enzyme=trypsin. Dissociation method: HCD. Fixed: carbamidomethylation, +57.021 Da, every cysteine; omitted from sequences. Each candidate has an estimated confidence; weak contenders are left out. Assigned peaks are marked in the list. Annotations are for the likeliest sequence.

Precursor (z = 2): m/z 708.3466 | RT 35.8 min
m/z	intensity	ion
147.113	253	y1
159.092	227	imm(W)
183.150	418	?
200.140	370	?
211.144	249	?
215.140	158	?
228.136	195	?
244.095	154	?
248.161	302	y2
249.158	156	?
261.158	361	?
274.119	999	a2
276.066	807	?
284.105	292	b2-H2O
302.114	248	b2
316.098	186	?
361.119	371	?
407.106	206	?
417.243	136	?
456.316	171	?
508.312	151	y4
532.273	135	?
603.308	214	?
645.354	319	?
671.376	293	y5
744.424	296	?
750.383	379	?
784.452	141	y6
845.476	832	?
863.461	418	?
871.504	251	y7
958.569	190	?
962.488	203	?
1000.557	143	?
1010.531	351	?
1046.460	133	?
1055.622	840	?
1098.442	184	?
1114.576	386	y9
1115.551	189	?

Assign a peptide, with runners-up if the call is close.
DWNESIYFITK
Estimated confidence: 0.99
Probable second peptide in the scan: DCMFLFNVENK [z=2] - 261.158 is y2; 276.066 is b2; 407.106 is b3; 603.308 is y5; 750.383 is y6; 863.461 is y7; 1010.531 is y8